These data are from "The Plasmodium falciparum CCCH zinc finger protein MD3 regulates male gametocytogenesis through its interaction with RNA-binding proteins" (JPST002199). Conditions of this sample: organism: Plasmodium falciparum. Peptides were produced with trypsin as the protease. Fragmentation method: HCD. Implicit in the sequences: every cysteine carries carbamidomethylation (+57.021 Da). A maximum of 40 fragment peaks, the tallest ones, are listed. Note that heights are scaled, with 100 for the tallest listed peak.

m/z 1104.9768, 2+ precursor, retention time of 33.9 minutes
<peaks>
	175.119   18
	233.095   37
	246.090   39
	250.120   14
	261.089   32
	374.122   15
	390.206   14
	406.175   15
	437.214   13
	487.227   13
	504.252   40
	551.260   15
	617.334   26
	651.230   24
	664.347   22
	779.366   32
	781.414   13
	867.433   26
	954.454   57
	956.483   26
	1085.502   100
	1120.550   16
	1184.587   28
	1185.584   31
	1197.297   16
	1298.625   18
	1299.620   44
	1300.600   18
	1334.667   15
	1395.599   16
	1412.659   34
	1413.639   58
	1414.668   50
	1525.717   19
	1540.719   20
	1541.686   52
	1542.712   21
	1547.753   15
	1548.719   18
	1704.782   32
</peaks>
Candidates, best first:
  EMMNYQNNVMSSYLNNTR	99%
Error: -0.3 ppm | Bond coverage: 12 of 17 | Measured neutral mass: 2207.939 Da | Order not fixed by the main ion series: E1-M2, M3-Y5, S12-Y13, N16-T17
Labelled peaks: y1 (175.12), a2 (233.10), internal MN (246.09), b2 (261.09), b3-H2O (374.12), y3 (390.21), internal NYQ (406.18), y4-NH3 (487.23), y4 (504.25), y5 (617.33), b5-H2O (651.23), y7 (867.43), y8 (954.45), y9 (1085.50), y10 (1184.59), y10 M+1 (1185.58), y11 (1298.63), y12 (1412.66), y13 (1540.72)